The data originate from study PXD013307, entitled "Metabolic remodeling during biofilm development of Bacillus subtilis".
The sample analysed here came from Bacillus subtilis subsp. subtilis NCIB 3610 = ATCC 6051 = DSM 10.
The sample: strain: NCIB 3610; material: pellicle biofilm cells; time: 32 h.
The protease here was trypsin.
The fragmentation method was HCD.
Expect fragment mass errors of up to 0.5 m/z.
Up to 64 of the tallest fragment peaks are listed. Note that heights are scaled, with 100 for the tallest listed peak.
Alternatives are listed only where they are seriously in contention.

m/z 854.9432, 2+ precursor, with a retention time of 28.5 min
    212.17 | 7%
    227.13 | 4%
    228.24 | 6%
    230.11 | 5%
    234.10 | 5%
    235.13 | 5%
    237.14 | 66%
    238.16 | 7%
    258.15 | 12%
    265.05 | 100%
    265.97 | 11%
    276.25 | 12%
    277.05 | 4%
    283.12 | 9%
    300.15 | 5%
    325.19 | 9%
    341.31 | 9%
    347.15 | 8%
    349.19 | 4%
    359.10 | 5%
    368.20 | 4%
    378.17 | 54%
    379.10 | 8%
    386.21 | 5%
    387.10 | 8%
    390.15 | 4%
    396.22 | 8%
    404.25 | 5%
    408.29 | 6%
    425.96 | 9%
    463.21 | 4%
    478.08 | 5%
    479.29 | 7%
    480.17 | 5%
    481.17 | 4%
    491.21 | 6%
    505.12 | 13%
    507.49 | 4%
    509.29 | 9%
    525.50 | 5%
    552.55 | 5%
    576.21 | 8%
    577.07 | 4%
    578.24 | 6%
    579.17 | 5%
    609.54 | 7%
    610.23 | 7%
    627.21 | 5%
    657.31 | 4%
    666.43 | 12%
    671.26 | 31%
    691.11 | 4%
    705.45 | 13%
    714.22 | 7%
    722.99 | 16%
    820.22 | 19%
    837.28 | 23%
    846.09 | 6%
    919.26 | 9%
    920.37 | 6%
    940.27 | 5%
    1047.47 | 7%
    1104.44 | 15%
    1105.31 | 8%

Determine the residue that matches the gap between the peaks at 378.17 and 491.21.
The residue matching the gap of 113.04 is leucine or isoleucine (L/I), residue mass 113.08.

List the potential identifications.
TYLINGKVDEATQEK
Confidence: 99%

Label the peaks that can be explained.
265.05 b2+ | 237.14 a2+ | 378.17 b3+ | 820.22 y7+ | 722.99 y13++ | 1104.44 y10+ | 505.12 y4+ | 705.45 y6+ | 276.25 y2+ | 258.15 y2-H2O+ | 666.43 y12++ | 919.26 y8+ | 387.10 y3-NH3+ | 576.21 y5+ | 1105.31 y10+ isotope | 379.10 b3+ isotope | 1047.47 y9+ | 491.21 b4+ | 920.37 y8+ isotope | 386.21 y3-H2O+ | 404.25 y3+ | 463.21 a4+

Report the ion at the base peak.
m/z 265.05 represents b2+, namely the first 2 residues (TY), charge 1+.